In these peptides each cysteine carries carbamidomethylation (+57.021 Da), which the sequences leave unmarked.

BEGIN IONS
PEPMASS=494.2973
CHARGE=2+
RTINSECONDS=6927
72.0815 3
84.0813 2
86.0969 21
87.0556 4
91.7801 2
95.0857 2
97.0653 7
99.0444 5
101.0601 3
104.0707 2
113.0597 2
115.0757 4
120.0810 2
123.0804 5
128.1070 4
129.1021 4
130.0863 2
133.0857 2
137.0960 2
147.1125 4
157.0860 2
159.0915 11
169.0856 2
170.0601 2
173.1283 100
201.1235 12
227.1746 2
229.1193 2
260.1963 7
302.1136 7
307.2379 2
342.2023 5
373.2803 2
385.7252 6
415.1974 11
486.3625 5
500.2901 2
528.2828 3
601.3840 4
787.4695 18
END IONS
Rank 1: SIWDLLLK
Match probability: 95%
Alternative assignments: SLWDILLK (5%)
I/L variants: identical fragment masses.
Modifications: none
Formula: C48H78N10O12
Monoisotopic mass: 986.5801 Da
Precursor mass error: -0.0 ppm
Explained intensity: 78%
Cleavages seen: 5 of 7
Fragment matches for the leading candidate: {"imm. K-NH3": 84.0813, "imm. L/I": 86.0969, "y1-H2O": 129.1021, "y1-NH3": 130.0863, "y1": 147.1125, "imm. W": 159.0915, "a2": 173.1283, "b2": 201.1235, "int. LL": 227.1746, "int. DL": 229.1193, "y2": 260.1963, "int. WD": 302.1136, "int. DLL": 342.2023, "y3": 373.2803, "y6-NH3 2+": 385.7252, "int. IWD": 415.1974, "y4": 486.3625, "int. IWDL": 528.2828, "y6": 787.4695}

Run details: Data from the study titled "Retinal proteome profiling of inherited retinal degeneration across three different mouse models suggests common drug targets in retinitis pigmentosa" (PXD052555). Taxon: Mus musculus. Conditions of this sample: material: retina; genotype: wild type; health: healthy; time: postnatal day 38; setting: dark rearing to postnatal day 28, then cyclic light rearing for 9 days; sex: female. Protein cleavage by trypsin. Spectra from Q Exactive, fragmentation method HCD.